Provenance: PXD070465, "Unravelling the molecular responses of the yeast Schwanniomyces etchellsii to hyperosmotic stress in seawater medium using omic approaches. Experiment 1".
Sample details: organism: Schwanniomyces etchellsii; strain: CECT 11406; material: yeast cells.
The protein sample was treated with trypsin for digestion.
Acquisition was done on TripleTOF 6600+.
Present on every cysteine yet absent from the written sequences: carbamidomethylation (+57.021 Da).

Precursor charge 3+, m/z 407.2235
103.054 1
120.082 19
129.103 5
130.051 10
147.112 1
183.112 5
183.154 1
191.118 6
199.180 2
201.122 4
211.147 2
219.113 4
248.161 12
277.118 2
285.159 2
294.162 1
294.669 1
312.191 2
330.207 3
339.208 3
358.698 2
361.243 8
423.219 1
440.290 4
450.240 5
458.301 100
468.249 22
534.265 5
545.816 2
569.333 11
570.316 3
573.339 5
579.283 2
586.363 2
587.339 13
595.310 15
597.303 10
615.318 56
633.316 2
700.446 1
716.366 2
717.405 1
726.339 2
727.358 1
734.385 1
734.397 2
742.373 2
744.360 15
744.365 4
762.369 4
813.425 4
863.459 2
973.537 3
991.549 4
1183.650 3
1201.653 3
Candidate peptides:
* EVKEFEPLTK (0.99)
Elemental formula: C56H90N12O18; Theoretical neutral mass: 1218.6496 Da; Precursor error: -0.8 ppm; Matched intensity: 74%; Backbone bonds with an ion: 9 of 9; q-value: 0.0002; Residues whose order the peaks leave open: none
Fragment annotation:
147.112,y1+
248.161,y2+
361.243,y3+
458.301,y4+
587.339,y5+
734.397,y6+
863.459,y7+
991.549,y8+
545.816,y9++
633.316,b5+
762.369,b6+
129.103,y1-H2O+
440.290,y4-H2O+
569.333,y5-H2O+
570.316,y5-NH3+
358.698,y6-H2O++
423.219,y7-H2O++
973.537,y8-H2O+
339.208,b3-H2O+
468.249,b4-H2O+
615.318,b5-H2O+
744.360,b6-H2O+
201.122,a2+
277.118,EF internal
312.191,PLT internal
120.082,immonium F